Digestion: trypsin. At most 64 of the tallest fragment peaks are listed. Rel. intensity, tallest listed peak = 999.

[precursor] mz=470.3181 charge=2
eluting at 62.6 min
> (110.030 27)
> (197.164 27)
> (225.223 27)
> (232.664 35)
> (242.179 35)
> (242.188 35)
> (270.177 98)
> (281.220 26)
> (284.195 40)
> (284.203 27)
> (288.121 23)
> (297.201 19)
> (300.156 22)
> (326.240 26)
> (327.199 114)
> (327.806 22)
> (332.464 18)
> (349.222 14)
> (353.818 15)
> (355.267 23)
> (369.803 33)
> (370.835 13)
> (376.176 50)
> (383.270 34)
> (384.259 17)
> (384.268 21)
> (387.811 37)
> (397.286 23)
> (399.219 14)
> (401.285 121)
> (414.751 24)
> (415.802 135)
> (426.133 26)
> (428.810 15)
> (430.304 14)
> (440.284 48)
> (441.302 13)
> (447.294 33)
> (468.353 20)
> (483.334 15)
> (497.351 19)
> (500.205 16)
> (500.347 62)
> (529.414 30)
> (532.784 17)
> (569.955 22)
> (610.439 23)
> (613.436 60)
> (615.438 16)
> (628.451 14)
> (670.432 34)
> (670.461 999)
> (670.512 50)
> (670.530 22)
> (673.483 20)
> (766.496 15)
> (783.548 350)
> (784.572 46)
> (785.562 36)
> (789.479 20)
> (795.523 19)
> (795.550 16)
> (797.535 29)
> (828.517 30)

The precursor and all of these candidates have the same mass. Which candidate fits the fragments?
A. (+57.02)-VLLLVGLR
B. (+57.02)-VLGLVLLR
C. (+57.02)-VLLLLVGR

B = (+57.02)-VLGLVLLR.

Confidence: 0.90
Labelled peaks:
m/z 670.461: y6+
m/z 783.548: y7+
m/z 401.285: y3+
m/z 327.199: b3+
m/z 270.177: b2+
m/z 500.347: y4+
m/z 613.436: y5+
m/z 440.284: b4+
m/z 284.195: int LGL
m/z 242.188: a2+
m/z 326.240: int LVL
m/z 384.259: y3-NH3+
m/z 483.334: y4-NH3+